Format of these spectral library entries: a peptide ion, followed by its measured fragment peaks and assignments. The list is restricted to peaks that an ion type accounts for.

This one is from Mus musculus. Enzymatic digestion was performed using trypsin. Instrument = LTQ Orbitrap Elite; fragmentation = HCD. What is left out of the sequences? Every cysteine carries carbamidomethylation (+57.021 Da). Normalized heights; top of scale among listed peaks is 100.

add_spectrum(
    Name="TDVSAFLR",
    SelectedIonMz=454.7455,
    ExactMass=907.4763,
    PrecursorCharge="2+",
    mz_array=np.array([120.080,175.118,187.108,189.087,217.082,288.203,298.138,316.148,435.270,445.738,506.311,593.340,692.410,807.440]),
    intensity_array=np.array([29,16,7,26,67,7,5,9,12,7,22,100,59,8]),
    ann=["imm F","y1+","internal-VS","a2+","b2+","y2+","b3-H2O+","b3+","y3+","p-H2O++","y4+","y5+","y6+","y7+"]
)
Confidence: very high